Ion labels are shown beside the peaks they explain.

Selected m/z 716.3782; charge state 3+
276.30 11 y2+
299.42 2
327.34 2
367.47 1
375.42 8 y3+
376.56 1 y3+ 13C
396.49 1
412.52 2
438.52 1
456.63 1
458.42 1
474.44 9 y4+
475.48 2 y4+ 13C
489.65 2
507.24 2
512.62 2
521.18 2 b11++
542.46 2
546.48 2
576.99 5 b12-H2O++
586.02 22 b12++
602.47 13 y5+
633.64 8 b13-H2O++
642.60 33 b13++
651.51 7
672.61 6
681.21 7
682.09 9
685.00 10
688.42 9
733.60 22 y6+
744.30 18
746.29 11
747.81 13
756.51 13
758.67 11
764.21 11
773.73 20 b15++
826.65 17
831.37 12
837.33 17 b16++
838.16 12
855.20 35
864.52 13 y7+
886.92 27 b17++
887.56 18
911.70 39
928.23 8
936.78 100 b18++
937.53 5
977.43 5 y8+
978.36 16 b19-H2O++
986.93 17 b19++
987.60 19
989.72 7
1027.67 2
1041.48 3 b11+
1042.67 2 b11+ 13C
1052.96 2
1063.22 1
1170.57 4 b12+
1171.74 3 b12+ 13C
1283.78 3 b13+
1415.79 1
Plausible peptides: {"ALGTAAKEDALELMMQVVTR": 0.99}
Modified residues: none
Molecular formula: C91H159N25O30S2
Matched intensity: 53%
Precursor neutral mass: 2146.113 Da
Residues whose order the peaks leave open: A1-L11

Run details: Species: Gallus gallus. Protein cleavage by trypsin. MS used: LTQ Orbitrap Velos. Fragments were measured at unit resolution, so match them within 0.5 m/z.